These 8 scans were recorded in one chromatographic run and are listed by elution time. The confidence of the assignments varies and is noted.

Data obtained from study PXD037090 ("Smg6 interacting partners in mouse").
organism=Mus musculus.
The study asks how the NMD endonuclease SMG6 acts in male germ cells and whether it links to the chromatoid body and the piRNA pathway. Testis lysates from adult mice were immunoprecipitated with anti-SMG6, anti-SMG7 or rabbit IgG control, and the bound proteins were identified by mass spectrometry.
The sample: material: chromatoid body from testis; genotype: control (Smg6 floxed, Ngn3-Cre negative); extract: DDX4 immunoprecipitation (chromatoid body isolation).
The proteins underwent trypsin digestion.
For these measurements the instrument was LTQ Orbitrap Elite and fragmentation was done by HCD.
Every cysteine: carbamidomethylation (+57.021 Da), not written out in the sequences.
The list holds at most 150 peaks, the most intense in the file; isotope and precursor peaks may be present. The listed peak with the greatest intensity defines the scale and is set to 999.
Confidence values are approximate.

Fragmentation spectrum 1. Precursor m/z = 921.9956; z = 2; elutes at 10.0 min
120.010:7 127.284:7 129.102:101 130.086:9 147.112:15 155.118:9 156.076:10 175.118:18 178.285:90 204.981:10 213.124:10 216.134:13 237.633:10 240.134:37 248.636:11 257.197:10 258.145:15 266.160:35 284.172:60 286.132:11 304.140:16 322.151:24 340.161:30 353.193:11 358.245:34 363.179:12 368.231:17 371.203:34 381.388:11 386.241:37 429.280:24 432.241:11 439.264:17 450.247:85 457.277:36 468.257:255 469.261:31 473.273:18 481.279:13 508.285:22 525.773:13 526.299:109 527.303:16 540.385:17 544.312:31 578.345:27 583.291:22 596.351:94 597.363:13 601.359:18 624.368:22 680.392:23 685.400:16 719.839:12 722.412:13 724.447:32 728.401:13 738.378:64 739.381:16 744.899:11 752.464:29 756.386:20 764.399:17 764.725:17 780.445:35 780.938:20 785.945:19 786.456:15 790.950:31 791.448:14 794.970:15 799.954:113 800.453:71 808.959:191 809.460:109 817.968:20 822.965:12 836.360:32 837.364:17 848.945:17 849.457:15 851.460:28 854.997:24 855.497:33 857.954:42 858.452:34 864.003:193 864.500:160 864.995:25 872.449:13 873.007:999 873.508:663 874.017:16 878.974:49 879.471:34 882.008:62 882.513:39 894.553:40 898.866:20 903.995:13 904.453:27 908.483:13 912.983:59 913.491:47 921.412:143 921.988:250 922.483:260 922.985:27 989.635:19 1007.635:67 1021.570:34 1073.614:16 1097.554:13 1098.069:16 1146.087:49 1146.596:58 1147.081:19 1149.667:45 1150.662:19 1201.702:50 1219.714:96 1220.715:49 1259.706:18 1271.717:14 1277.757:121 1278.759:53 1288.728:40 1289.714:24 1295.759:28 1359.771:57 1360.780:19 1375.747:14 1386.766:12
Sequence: KGSLAS(+79.97)PDLGLKKPSHK
Confidence in the match: 0.95
Ion assignments: 129.102 -> y1-H2O; 130.086 -> y1-NH3; 147.112 -> y1; 240.134 -> int GSL-H2O; 257.197 -> int KK; 258.145 -> int GSL; 266.160 -> y2-H2O; 284.172 -> y2; 304.140 -> int PSH-H2O; 322.151 -> int PSH; 353.193 -> y3-H2O; 358.245 -> a4; 368.231 -> b4-H2O; 371.203 -> y3; 386.241 -> b4; 429.280 -> a5; 439.264 -> b5-H2O; 450.247 -> y4-H2O; 457.277 -> b5; 468.257 -> y4; 469.261 -> y4 M+1; 526.299 -> b6-H3PO4; 527.303 -> b6-H3PO4 M+1; 578.345 -> y5-H2O; 596.351 -> y5; 601.359 -> y11-H2O++; 624.368 -> int PDLGLK; 680.392 -> y13-H3PO4++; 724.447 -> y6; 738.378 -> b8-H3PO4; 739.381 -> b8-H3PO4 M+1; 780.445 -> y15-H3PO4++; 799.954 -> b16-H3PO4++; 800.453 -> b16-H3PO4++ M+1; 808.959 -> y16-H3PO4++; 809.460 -> y16-H3PO4++ M+1; 836.360 -> b8; 837.364 -> b8 M+1; 848.945 -> b16++; 851.460 -> b9-H3PO4; 857.954 -> y16++; 858.452 -> y16++ M+1; 873.007 -> p-H3PO4++; 873.508 -> p-H3PO4++ M+1; 874.017 -> p-H3PO4++ M+2; 894.553 -> y8; 908.483 -> b10-H3PO4; 912.983 -> p-H2O++; 913.491 -> p-H2O++ M+1; 989.635 -> y9-H2O; 1007.635 -> y9; 1021.570 -> b11-H3PO4; 1149.667 -> b12-H3PO4; 1150.662 -> b12-H3PO4 M+1; 1201.702 -> y11-H2O; 1219.714 -> y11; 1220.715 -> y11 M+1; 1277.757 -> b13-H3PO4; 1278.759 -> b13-H3PO4 M+1; 1288.728 -> y12-H3PO4; 1359.771 -> y13-H3PO4; 1360.780 -> y13-H3PO4 M+1; 1375.747 -> b13

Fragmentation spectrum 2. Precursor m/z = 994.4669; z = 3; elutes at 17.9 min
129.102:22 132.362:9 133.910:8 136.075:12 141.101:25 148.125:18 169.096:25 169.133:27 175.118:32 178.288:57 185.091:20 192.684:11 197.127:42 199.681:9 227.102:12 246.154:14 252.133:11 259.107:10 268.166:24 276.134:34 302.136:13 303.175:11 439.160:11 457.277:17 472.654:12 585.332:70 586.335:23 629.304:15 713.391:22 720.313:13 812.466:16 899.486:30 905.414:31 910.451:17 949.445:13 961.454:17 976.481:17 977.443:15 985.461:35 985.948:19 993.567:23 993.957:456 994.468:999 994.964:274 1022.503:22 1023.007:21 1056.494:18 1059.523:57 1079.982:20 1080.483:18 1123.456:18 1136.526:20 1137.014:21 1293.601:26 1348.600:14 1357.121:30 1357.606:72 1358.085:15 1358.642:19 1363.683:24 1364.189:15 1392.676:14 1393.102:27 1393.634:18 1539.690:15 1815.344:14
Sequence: VPAPESKPGHWEQDESFCSVQPELAR as its M+1 isotope
Confidence in the match: 0.70
Runners-up: VPAPESKPGHWEQ(+0.98)DESFCSVQPELAR (0.20)
The extra dalton could be deamidation or an isotope peak.
Ion assignments (best match): 169.133 -> a2; 175.118 -> y1; 197.127 -> b2; 246.154 -> y2; 268.166 -> b3; 585.332 -> y5; 586.335 -> y5 M+1; 713.391 -> y6; 812.466 -> y7; 899.486 -> y8; 961.454 -> b17++; 1059.523 -> y9; 1136.526 -> y19++; 1293.601 -> y11; 1348.600 -> y23-NH3++; 1357.121 -> y23++

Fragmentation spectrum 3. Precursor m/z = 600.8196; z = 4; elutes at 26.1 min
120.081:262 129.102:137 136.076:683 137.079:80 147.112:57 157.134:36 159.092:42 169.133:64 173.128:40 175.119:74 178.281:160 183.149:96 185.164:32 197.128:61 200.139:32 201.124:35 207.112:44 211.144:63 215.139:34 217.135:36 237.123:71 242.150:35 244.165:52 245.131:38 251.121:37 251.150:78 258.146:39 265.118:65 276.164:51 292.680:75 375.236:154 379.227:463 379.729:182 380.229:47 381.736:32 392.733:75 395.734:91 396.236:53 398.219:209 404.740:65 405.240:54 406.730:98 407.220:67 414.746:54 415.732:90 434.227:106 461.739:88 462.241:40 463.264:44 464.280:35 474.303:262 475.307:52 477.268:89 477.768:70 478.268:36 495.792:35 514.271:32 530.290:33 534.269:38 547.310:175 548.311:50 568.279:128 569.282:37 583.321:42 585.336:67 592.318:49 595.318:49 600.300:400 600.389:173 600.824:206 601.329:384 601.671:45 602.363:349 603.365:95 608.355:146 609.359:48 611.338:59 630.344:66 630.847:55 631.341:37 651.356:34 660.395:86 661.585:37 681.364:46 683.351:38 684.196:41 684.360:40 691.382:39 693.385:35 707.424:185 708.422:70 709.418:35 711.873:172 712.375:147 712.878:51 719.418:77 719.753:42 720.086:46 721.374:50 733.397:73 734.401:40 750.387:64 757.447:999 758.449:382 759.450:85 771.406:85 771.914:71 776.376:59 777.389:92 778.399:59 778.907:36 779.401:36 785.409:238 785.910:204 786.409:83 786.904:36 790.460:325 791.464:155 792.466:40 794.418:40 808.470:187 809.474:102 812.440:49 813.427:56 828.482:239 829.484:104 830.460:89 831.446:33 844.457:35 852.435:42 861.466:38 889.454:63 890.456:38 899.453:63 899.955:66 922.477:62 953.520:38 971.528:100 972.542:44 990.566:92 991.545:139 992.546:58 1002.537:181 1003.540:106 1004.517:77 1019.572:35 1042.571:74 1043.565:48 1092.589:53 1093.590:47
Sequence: YRVDQNLLKEYFPMQVVTR as its M+1 isotope
Confidence in the match: 0.99
Ion assignments: 120.081 -> immonium F; 136.076 -> immonium Y; 137.079 -> immonium Y M+1; 175.119 -> y1; 276.164 -> y2; 292.680 -> y5-H2O++; 375.236 -> y3; 406.730 -> y7-H2O++; 407.220 -> y7-NH3++; 415.732 -> y7++; 474.303 -> y4; 475.307 -> y4 M+1; 534.269 -> b4; 568.279 -> int KEYF; 569.282 -> int KEYF M+1; 585.336 -> y5-NH3; 630.344 -> b10++; 630.847 -> b10++ M+1; 711.873 -> b11++; 712.375 -> b11++ M+1; 712.878 -> b11++ M+2; 733.397 -> y6; 734.401 -> y6 M+1; 776.376 -> b6; 785.409 -> b12++; 785.910 -> b12++ M+1; 786.409 -> b12++ M+2; 786.904 -> b12++ M+3; 813.427 -> y7-NH3; 830.460 -> y7; 889.454 -> b7; 890.456 -> b7 M+1; 899.453 -> b14++; 899.955 -> b14++ M+1; 1002.537 -> b8; 1003.540 -> b8 M+1

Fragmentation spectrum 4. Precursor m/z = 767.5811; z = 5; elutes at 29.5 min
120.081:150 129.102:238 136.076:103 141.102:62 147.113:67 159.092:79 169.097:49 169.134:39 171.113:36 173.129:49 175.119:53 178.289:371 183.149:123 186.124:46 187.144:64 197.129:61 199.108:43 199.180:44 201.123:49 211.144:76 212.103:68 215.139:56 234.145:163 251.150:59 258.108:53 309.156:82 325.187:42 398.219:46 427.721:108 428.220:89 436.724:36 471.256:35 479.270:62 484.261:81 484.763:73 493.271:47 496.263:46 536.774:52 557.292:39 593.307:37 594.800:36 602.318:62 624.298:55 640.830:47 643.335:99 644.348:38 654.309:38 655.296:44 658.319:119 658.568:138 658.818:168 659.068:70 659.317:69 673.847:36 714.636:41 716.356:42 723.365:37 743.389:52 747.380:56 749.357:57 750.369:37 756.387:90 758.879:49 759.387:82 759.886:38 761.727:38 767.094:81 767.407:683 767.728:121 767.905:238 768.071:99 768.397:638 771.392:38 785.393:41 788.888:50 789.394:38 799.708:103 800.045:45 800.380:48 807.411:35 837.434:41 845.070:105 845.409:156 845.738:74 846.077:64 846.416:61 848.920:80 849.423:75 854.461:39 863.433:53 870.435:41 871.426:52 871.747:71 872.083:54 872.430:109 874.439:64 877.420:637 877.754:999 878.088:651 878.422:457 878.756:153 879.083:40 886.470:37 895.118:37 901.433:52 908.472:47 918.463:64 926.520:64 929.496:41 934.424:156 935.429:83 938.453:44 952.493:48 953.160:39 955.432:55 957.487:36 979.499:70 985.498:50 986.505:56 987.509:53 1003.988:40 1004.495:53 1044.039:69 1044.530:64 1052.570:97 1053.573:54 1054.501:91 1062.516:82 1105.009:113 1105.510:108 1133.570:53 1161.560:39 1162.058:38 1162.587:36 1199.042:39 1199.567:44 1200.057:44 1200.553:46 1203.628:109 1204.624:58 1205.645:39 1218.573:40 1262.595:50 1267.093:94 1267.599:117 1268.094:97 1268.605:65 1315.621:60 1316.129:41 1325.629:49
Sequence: HKFMVQTIFAPPNISDMEAVWKEAKPDELMDSK as its M+1 isotope
Confidence in the match: 0.99
Ion assignments: 120.081 -> immonium F; 129.102 -> y1-H2O; 147.113 -> y1; 159.092 -> immonium W; 234.145 -> y2; 309.156 -> int PPN; 325.187 -> int PNI; 427.721 -> b7-H2O++; 428.220 -> b7-H2O++ M+1; 436.724 -> b7++; 484.261 -> b8-H2O++; 484.763 -> b8-H2O++ M+1; 493.271 -> b8++; 593.307 -> y5; 602.318 -> b10++; 624.298 -> int PPNISD; 643.335 -> b5; 747.380 -> b13-H2O++; 756.387 -> b13++; 771.392 -> b6; 788.888 -> y13++; 789.394 -> y13++ M+1; 845.070 -> y22+++; 845.409 -> y22+++ M+1; 845.738 -> y22+++ M+2; 846.077 -> y22+++ M+3; 872.430 -> b7; 877.420 -> y23+++; 877.754 -> y23+++ M+1; 878.088 -> y23+++ M+2; 878.422 -> y23+++ M+3; 934.424 -> y8; 935.429 -> y8 M+1; 938.453 -> y16++; 979.499 -> b17++; 1003.988 -> y17++; 1004.495 -> y17++ M+1; 1062.516 -> y9; 1105.009 -> y19++; 1105.510 -> y19++ M+1; 1133.570 -> y10; 1161.560 -> y20++; 1162.058 -> y20++ M+1; 1203.628 -> b10; 1204.624 -> b10 M+1; 1218.573 -> y21++; 1262.595 -> y11; 1267.093 -> y22++; 1267.599 -> y22++ M+1; 1268.094 -> y22++ M+2; 1268.605 -> y22++ M+3; 1315.621 -> y23++; 1316.129 -> y23++ M+1

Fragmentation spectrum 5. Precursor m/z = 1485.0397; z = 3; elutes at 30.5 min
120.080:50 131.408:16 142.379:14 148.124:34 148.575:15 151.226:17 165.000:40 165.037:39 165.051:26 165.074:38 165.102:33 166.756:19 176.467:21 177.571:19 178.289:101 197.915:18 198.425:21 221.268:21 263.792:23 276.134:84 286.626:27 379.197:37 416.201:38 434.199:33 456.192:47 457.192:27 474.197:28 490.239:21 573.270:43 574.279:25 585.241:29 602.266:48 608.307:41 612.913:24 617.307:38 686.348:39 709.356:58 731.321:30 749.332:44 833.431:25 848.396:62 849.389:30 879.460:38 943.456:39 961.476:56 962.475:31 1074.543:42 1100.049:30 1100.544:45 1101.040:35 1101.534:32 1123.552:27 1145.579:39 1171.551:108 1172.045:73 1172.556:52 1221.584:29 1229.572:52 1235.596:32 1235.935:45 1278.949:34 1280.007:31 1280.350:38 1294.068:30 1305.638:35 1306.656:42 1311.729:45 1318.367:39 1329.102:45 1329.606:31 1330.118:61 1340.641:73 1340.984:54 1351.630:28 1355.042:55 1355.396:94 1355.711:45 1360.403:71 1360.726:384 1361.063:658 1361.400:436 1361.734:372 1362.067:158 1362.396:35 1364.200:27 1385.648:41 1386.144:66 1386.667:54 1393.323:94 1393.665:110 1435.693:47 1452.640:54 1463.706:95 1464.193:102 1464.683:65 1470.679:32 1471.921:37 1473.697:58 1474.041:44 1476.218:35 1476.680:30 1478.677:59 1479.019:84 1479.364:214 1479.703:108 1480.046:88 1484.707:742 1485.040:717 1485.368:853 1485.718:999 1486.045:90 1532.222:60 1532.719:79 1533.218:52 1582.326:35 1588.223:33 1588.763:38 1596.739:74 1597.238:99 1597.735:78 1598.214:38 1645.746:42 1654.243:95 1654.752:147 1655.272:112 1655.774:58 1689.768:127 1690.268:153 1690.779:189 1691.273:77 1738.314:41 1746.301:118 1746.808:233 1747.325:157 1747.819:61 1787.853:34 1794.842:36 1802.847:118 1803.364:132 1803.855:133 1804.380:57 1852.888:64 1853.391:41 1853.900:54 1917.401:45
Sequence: FQGTWEVILADEHGVIAEDMISRFPCNGNSQAGLTTQTMK as its M+1 isotope
Confidence in the match: 0.90
Ion assignments: 120.080 -> immonium F; 276.134 -> b2; 379.197 -> y3; 434.199 -> b4; 474.197 -> int GTWE; 490.239 -> y4-NH3; 602.266 -> b5-H2O; 608.307 -> y5; 709.356 -> y6; 731.321 -> b6-H2O; 749.332 -> b6; 848.396 -> b7; 879.460 -> y8; 943.456 -> b8-H2O; 961.476 -> b8; 962.475 -> b8 M+1; 1074.543 -> b9; 1145.579 -> b10; 1171.551 -> y21++; 1172.045 -> y21++ M+1; 1172.556 -> y21++ M+2; 1221.584 -> b22++; 1329.102 -> y24++; 1329.606 -> y24++ M+1; 1330.118 -> y24++ M+2; 1385.648 -> y25++; 1386.144 -> y25++ M+1; 1463.706 -> y27++; 1478.677 -> p-H2O+++; 1479.019 -> p-H2O+++ M+1; 1479.364 -> p-H2O+++ M+2; 1479.703 -> p-H2O+++ M+3; 1484.707 -> p+++; 1485.040 -> p+++ M+1; 1485.368 -> p+++ M+2; 1532.222 -> y28++; 1532.719 -> y28++ M+1; 1533.218 -> y28++ M+2; 1588.223 -> y29-NH3++; 1596.739 -> y29++; 1597.238 -> y29++ M+1; 1597.735 -> y29++ M+2; 1645.746 -> y30-NH3++; 1654.243 -> y30++; 1654.752 -> y30++ M+1; 1689.768 -> y31++; 1690.268 -> y31++ M+1; 1690.779 -> y31++ M+2; 1691.273 -> y31++ M+3; 1746.301 -> y32++; 1746.808 -> y32++ M+1; 1802.847 -> y33++

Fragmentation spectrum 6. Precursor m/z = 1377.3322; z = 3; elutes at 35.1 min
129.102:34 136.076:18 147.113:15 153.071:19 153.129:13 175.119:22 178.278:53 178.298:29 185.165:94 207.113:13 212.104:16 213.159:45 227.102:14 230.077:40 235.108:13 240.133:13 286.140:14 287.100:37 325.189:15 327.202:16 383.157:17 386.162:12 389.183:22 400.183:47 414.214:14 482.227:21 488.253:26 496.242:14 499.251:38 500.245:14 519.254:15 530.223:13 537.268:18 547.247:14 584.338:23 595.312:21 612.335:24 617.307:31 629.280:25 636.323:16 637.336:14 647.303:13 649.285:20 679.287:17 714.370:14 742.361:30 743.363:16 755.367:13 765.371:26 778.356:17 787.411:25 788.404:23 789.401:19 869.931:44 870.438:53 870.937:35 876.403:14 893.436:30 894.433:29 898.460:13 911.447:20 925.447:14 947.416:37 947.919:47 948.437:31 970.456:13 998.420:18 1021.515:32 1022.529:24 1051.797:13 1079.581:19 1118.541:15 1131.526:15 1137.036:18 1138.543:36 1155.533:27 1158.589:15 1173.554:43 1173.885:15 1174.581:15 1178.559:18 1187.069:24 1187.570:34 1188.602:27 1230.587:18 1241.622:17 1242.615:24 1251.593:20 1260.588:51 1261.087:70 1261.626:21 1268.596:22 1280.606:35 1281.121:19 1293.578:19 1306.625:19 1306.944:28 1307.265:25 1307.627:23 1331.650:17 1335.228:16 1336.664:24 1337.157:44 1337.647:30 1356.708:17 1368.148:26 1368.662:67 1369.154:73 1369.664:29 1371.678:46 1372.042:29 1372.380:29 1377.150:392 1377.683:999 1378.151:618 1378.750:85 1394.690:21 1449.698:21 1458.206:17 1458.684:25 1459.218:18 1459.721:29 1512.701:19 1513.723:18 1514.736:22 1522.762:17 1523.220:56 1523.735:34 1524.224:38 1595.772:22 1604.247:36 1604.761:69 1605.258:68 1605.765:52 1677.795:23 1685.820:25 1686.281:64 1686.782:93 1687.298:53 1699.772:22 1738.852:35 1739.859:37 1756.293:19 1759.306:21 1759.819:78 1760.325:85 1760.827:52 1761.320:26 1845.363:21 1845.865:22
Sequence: VINDGLFYYEQDLWTEKFEPEYSQIKQEVENFK as its M+1 isotope
Confidence in the match: 0.75
Runners-up: VINDGLFYYEQ(+0.98)DLWTEKFEPEYSQIKQEVENFK (0.25)
The extra dalton could be deamidation or an isotope peak.
Ion assignments (best match): 129.102 -> y1-H2O; 136.076 -> immonium Y; 147.113 -> y1; 185.165 -> a2; 213.159 -> b2; 286.140 -> int DGL; 287.100 -> int NDG; 327.202 -> b3; 400.183 -> int INDG; 482.227 -> b5-NH3; 499.251 -> b5; 519.254 -> y4-H2O; 537.268 -> y4; 584.338 -> a6; 595.312 -> b6-NH3; 612.335 -> b6; 636.323 -> y5; 742.361 -> b7-NH3; 743.363 -> b7-NH3 M+1; 765.371 -> y6; 869.931 -> y14++; 870.438 -> y14++ M+1; 870.937 -> y14++ M+2; 876.403 -> y7-NH3; 893.436 -> y7; 894.433 -> y7 M+1; 925.447 -> y15-H2O++; 1021.515 -> y8; 1131.526 -> b18++; 1178.559 -> y19-NH3++; 1187.069 -> y19++; 1187.570 -> y19++ M+1; 1336.664 -> y21++; 1337.157 -> y21++ M+1; 1337.647 -> y21++ M+2; 1449.698 -> y23-NH3++; 1458.206 -> y23++; 1513.723 -> y24-H2O++; 1595.772 -> y25-NH3++; 1604.247 -> y25++; 1604.761 -> y25++ M+1; 1605.258 -> y25++ M+2; 1605.765 -> y25++ M+3; 1685.820 -> y26++; 1738.852 -> y14; 1739.859 -> y14 M+1; 1759.306 -> y27++; 1759.819 -> y27++ M+1; 1760.325 -> y27++ M+2; 1760.827 -> y27++ M+3

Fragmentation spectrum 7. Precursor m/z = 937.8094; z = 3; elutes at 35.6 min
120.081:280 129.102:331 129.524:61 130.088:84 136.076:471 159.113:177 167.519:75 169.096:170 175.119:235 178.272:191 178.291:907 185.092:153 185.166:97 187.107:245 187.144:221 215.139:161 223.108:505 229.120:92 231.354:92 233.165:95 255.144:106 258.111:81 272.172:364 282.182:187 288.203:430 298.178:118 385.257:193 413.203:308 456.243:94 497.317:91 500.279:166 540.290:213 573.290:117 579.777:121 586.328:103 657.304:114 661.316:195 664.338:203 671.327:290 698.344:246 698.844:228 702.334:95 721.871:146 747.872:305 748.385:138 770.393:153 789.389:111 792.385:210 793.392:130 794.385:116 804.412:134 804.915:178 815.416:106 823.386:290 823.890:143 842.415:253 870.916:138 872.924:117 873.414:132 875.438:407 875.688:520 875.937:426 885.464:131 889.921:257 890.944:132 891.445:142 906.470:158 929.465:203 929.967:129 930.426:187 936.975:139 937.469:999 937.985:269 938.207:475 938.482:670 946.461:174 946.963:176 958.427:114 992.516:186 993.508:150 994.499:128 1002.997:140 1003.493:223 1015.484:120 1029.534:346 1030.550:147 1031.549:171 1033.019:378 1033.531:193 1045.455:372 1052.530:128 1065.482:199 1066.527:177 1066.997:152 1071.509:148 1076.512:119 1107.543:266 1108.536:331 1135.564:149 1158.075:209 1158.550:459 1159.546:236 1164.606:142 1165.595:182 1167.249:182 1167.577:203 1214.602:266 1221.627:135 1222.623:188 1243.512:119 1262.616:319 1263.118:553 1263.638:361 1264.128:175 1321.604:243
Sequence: TLLEKSDLEPSLDFLDSLEYDIPR as its M+3 isotope
Confidence in the match: 0.90
Ion assignments: 120.081 -> immonium F; 136.076 -> immonium Y; 175.119 -> y1; 187.144 -> a2; 215.139 -> b2; 255.144 -> y2-NH3; 272.172 -> y2; 385.257 -> y3; 500.279 -> y4; 770.393 -> b7-NH3; 789.389 -> y13-H2O++; 792.385 -> y6; 793.392 -> y6 M+1; 946.461 -> y16-NH3++; 946.963 -> y16-NH3++ M+1; 992.516 -> y8; 1002.997 -> y17-NH3++; 1003.493 -> y17-NH3++ M+1; 1029.534 -> b9; 1107.543 -> y9

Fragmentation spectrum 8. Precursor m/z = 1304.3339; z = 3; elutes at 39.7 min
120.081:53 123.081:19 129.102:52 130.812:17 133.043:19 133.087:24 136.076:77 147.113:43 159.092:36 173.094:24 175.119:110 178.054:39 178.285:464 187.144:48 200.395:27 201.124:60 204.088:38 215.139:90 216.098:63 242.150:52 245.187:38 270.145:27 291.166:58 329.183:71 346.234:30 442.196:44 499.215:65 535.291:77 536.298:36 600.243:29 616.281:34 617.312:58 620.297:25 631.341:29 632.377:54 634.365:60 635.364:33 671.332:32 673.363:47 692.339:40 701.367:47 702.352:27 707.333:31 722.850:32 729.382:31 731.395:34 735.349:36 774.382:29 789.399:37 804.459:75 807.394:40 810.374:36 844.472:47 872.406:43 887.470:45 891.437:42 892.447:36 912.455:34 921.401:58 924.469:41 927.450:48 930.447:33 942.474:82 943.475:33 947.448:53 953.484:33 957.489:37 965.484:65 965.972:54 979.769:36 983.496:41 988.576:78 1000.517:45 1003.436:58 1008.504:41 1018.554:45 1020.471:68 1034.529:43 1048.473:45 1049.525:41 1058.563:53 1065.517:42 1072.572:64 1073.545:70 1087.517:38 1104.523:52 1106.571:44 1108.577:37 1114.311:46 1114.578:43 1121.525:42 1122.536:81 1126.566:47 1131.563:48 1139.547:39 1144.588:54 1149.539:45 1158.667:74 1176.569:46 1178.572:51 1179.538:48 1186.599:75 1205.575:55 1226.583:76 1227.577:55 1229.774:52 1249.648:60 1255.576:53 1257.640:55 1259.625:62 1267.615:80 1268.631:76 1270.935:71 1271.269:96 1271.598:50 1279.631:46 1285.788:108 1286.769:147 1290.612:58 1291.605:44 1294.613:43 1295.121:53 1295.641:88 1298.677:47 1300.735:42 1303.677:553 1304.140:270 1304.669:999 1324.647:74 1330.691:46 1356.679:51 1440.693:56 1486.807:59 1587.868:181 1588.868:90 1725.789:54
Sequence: LSTACPGRVPSMVSTSLNAEALQYLQGYLQ(+0.98)AASVTLL
Confidence in the match: 0.20
Runners-up: LSTACPGRVPSMVSTSLNAEALQYLQ(+0.98)GYLQAASVTLL (0.15); LSTACPGRVPSMVSTSLNAEALQ(+0.98)YLQGYLQAASVTLL (0.10); anything else (0.55)
These differ only in where the modification sits.
Ion assignments (best match): 133.043 -> immonium C(cam); 136.076 -> immonium Y; 201.124 -> b2; 245.187 -> y2; 346.234 -> y3; 620.297 -> b12-H2O++; 807.394 -> b16-H2O++; 924.469 -> b9-H2O; 942.474 -> b9; 943.475 -> b9 M+1; 965.484 -> b19++; 1065.517 -> b21++; 1126.566 -> b11; 1267.615 -> b24++; 1298.677 -> p-NH3+++; 1356.679 -> b13